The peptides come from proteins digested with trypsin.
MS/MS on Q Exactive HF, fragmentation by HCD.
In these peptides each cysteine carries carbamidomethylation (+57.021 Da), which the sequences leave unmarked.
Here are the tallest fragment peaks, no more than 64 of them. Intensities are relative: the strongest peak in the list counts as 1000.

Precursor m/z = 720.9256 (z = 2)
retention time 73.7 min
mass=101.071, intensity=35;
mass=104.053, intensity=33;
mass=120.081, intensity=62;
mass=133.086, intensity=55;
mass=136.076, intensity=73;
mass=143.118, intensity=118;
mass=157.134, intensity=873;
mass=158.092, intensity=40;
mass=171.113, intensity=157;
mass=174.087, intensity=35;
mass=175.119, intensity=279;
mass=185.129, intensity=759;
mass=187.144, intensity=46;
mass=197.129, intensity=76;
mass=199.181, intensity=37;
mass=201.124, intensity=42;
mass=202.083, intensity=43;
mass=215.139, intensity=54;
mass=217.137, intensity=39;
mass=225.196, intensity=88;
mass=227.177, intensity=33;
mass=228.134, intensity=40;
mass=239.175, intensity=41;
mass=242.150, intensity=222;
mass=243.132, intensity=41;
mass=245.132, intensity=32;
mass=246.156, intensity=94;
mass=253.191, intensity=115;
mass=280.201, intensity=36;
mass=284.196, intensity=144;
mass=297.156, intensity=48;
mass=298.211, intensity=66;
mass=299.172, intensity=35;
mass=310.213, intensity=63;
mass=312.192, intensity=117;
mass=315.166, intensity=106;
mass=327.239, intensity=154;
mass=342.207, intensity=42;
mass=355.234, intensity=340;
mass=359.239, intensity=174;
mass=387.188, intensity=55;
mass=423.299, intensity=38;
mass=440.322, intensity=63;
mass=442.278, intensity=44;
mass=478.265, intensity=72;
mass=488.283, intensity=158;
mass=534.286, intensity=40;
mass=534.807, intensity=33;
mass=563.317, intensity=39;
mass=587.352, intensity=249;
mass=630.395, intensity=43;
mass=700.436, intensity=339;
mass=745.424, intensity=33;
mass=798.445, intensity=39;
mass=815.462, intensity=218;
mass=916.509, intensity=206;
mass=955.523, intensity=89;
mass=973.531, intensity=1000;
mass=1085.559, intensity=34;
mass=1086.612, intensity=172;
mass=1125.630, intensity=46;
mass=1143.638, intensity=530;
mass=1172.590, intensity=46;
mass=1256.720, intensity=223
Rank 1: AILGLGTDIVEIAR
Confidence: almost certain
Mods: none
Chemical formula: C64H113N17O20
Cleavages seen: 12 of 13
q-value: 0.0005
Residues the ladder does not order: A1-I2
Marked peaks:
int LG-CO: 143.118
a2: 157.134
y1-NH3: 158.092
int LG: 171.113
y1: 175.119
b2: 185.129
int IL-CO: 199.181
int EI-CO: 215.139
int IL: 227.177
int GLG: 228.134
int EI: 243.132
y2: 246.156
b3-H2O: 280.201
int ILG: 284.196
b3: 298.211
a4: 327.239
b4: 355.234
y3: 359.239
int LGTD: 387.188
y9-H2O²⁺: 478.265
y4: 488.283
y10-H2O²⁺: 534.807
y11-H2O²⁺: 563.317
y5: 587.352
y6: 700.436
y7: 815.462
y8: 916.509
y9-H2O: 955.523
y9: 973.531
y10: 1086.612
y11-H2O: 1125.630
y11: 1143.638
y12: 1256.720